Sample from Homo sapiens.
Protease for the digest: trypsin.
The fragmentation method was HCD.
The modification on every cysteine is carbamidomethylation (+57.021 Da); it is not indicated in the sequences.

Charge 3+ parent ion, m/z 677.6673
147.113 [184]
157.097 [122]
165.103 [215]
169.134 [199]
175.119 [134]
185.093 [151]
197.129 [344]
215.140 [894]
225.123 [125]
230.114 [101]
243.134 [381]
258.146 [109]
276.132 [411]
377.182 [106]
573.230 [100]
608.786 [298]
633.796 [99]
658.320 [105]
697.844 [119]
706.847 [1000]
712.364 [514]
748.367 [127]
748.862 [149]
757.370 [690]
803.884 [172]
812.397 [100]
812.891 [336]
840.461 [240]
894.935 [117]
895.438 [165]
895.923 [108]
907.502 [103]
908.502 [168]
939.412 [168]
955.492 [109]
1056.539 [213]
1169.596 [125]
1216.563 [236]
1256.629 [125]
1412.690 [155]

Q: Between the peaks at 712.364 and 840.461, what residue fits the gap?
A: They sit 128.097 apart, and that matches lysine (K) (residue mass 128.095).

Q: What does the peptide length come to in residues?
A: 17 residues in total.

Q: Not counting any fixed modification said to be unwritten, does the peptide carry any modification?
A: No reportable modification.

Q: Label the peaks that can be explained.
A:
mz,ion
147.11,y1 +K
712.36,y6
840.46,y7 +K
955.49,y8 +D
1056.54,y9 +T
1216.56,y10 +C
608.79,y10++
658.32,y11++ +V
1412.69,y12 +P
706.85,y12++
757.37,y13++ +T
894.94,y15++ +FQ
243.13,b2 +EL
258.15,y2-H2O
697.84,y12-H2O++
748.37,y13-H2O++
748.86,y13-NH3++
812.40,y14-H2O++
812.89,y14-NH3++
225.12,b2-H2O
215.14,a2
169.13,PV-CO internal
197.13,PV internal
230.11,QT internal
377.18,FQT internal
895.44,y15++ iso1

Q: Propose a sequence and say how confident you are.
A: ELFQTPVCTDKPTTHEK, probability 0.99